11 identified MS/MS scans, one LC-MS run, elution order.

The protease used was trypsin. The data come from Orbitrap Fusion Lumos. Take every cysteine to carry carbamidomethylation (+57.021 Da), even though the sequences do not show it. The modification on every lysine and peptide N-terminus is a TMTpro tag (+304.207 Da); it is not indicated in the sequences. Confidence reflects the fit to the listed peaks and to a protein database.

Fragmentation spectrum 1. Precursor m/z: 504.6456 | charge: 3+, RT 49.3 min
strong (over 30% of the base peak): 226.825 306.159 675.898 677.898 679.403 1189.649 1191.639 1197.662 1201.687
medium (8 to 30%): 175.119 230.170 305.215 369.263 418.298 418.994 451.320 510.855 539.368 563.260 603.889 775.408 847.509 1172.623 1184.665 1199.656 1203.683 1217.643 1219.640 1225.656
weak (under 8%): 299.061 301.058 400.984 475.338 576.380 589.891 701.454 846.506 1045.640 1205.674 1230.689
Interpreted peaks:
* 175.119 = y1
* 306.159 = y2
* 563.260 = y5
* 775.408 = y7
* 369.263 = b1++
* 475.338 = b3++
* 510.855 = b4++
* 539.368 = b5++
* 603.889 = b6++
* 305.215 = tag ion
Candidates, best first:
1) KVLAGEMR, 99%
Error: -0.1 ppm

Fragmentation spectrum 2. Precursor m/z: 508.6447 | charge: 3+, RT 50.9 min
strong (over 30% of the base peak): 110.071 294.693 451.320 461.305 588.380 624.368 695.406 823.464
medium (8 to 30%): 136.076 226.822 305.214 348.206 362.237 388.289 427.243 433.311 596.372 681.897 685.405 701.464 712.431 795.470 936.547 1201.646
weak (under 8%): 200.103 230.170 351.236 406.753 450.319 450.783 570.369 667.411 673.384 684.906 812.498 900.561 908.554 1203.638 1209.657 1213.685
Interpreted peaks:
* 451.320 = y1
* 588.380 = y2
* 294.693 = y2++
* 701.464 = y3
* 351.236 = y3++
* 900.561 = y5
* 450.783 = y5++
* 362.237 = b1
* 461.305 = b2
* 624.368 = b3
* 695.406 = b4
* 823.464 = b5
* 936.547 = b6
* 570.369 = y2-H2O
* 812.498 = y4-NH3
* 406.753 = y4-NH3++
* 433.311 = a2
* 596.372 = a3
* 667.411 = a4
* 795.470 = a5
* 908.554 = a6
* 200.103 = internal-AQ
* 110.071 = H immonium
* 136.076 = Y immonium
* 305.214 = tag ion
Candidates, best first:
1) GVYAQLHK, 99%
Error: +0.4 ppm

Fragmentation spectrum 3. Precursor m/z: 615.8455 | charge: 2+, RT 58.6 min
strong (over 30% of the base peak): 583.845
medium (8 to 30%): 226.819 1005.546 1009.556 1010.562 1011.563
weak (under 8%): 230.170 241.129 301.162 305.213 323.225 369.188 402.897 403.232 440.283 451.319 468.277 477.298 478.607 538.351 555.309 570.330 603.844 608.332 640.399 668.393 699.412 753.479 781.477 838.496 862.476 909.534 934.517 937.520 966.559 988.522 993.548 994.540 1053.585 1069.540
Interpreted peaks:
* 468.277 = b1
* 555.309 = b2
* 668.393 = b3
* 781.477 = b4
* 838.496 = b5
* 909.534 = b6
* 699.412 = y7-CH4SO
* 440.283 = a1
* 640.399 = a3
* 753.479 = a4
* 583.845 = precursor-CH4SO++
* 305.213 = tag ion
Candidates, best first:
1) YSLLGAM[Oxidation]R, 90%
Error: +0.1 ppm

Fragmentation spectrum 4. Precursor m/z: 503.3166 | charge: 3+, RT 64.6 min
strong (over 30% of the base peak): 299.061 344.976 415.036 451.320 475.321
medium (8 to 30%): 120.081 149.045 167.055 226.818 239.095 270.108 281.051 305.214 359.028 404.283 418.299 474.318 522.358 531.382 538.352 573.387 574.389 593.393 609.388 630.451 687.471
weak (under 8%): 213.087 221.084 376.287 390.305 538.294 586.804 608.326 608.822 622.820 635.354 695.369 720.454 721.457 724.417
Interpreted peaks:
* 451.320 = y1
* 538.352 = y2
* 609.388 = y3
* 724.417 = y4
* 418.299 = b1
* 531.382 = b2
* 630.451 = b3
* 687.471 = b4
* 390.305 = a1
* 270.108 = internal-GPD
* 305.214 = tag ion
Candidates, best first:
1) ILVGPDASK, 99%
Error: +0.9 ppm

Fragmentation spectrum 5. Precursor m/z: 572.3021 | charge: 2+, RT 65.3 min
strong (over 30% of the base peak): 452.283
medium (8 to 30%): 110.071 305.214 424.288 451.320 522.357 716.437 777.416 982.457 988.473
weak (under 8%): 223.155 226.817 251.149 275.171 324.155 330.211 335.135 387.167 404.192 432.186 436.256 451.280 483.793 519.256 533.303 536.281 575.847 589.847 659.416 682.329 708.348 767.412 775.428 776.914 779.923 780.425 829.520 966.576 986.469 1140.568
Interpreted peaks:
* 708.348 = y6
* 436.256 = b1
* 533.303 = b2
* 767.412 = b4
* 305.214 = tag ion
Candidates, best first:
1) MPSFMAR, 90%
Error: -0.4 ppm
Probably co-isolated: FPPEPNGYLHLGHAK [z=4] - y1 451.320, y2 522.357, y3 659.416, y4 716.437, b4 775.428, y5 829.520, y6 966.576

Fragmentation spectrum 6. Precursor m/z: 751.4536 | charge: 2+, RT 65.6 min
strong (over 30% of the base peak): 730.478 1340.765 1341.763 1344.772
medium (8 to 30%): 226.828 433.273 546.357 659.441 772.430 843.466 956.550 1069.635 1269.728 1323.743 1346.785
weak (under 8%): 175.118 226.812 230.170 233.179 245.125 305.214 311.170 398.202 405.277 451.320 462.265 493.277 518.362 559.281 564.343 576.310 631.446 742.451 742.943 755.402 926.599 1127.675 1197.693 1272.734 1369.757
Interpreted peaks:
* 175.118 = y1
* 462.265 = y4
* 576.310 = y5
* 772.430 = y7
* 843.466 = y8
* 956.550 = y9
* 1069.635 = y10
* 433.273 = b1
* 546.357 = b2
* 659.441 = b3
* 730.478 = b4
* 926.599 = b6
* 1127.675 = b8
* 245.125 = y2-NH3
* 559.281 = y5-NH3
* 755.402 = y7-NH3
* 405.277 = a1
* 518.362 = a2
* 631.446 = a3
* 742.451 = precursor-H2O++
* 742.943 = precursor-NH3++
* 311.170 = internal-PVN
* 398.202 = internal-PVNS
* 305.214 = tag ion
Candidates, best first:
1) QLLAPVNSISR, 99%
Error: -1.5 ppm

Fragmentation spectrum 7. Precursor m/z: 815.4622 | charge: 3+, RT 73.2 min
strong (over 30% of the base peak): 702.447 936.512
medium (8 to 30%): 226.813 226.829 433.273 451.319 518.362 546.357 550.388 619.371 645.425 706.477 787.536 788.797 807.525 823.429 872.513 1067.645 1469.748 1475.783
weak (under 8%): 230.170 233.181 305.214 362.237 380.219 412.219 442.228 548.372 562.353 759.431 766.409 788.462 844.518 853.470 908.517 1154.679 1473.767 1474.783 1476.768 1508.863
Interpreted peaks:
* 451.319 = y1
* 550.388 = y2
* 706.477 = y4
* 807.525 = y5
* 1067.645 = y7
* 1154.679 = y8
* 1508.863 = y12
* 362.237 = b1
* 562.353 = b3
* 619.371 = b4
* 766.409 = b5
* 823.429 = b6
* 936.512 = b7
* 1474.783 = b13
* 759.431 = b6-CH4SO
* 872.513 = b7-CH4SO
* 908.517 = a7
* 442.228 = internal-PGSIS
* 305.214 = tag ion
* 1475.783 = b13 M+1
Candidates, best first:
1) GTVGM[Oxidation]GIPGSISPYTGVVK, 99%
Error: +0.2 ppm

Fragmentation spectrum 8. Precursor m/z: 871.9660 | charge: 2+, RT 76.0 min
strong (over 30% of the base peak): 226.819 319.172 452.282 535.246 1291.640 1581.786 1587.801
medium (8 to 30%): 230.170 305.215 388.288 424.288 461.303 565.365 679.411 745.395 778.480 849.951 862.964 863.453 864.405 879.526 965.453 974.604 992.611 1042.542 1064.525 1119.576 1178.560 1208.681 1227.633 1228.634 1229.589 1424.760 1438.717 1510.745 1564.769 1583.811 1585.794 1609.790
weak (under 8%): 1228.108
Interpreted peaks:
* 319.172 = y3
* 535.246 = y5
* 864.405 = y8
* 965.453 = y9
* 1064.525 = y10
* 1178.560 = y11
* 1291.640 = y12
* 452.282 = b1
* 565.365 = b2
* 679.411 = b3
* 778.480 = b4
* 879.526 = b5
* 992.611 = b6
* 1208.681 = b8
* 1424.760 = b10
* 974.604 = b6-H2O
* 424.288 = a1
* 862.964 = precursor-H2O++
* 863.453 = precursor-NH3++
* 305.215 = tag ion
Candidates, best first:
1) FLNVTLTDTDSGR, 99%
Error: +0.2 ppm

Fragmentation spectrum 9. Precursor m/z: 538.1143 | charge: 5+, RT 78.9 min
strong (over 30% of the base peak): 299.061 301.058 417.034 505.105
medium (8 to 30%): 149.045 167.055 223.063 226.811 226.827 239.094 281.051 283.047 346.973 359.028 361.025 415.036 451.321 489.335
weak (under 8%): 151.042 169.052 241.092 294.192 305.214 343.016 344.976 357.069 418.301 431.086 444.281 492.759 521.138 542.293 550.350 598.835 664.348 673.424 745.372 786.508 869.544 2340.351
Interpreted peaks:
* 451.321 = y1
* 550.350 = y4++
* 418.301 = b1
* 492.759 = b6++
* 542.293 = b7++
* 598.835 = b8++
* 305.214 = tag ion
Candidates, best first:
1) IEQGDHVIMFLTDKK, 90%
Error: +0.2 ppm

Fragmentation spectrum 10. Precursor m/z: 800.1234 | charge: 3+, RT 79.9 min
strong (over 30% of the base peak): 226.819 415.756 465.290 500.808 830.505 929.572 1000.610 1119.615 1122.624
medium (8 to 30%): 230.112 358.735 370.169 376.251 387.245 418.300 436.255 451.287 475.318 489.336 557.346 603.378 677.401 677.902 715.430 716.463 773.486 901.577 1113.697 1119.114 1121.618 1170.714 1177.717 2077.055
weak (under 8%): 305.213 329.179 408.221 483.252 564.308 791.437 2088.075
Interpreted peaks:
* 1177.717 = y7
* 436.255 = b1
* 564.308 = b2
* 677.401 = b3
* 791.437 = b4
* 305.213 = tag ion
Candidates, best first:
1) MQLNSTEISELIKQR, 90%
Error: -2.6 ppm

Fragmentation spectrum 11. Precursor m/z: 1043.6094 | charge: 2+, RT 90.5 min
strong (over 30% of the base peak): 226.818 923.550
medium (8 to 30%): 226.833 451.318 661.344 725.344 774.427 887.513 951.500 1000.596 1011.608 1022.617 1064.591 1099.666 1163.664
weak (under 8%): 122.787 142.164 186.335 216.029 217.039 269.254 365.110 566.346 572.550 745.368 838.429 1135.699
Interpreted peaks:
* 451.318 = y1
* 566.346 = y2
* 923.550 = y5
* 1022.617 = y6
* 1135.699 = y7
* 725.344 = b4
* 838.429 = b5
* 1064.591 = b7
* 1163.664 = b8
* 661.344 = b4-CH4SO
* 774.427 = b5-CH4SO
* 887.513 = b6-CH4SO
* 1000.596 = b7-CH4SO
* 1099.666 = b8-CH4SO
* 1011.608 = precursor-CH4SO++
Candidates, best first:
1) M[Oxidation]SADLLIVPFIDK, 99%
Error: +0.1 ppm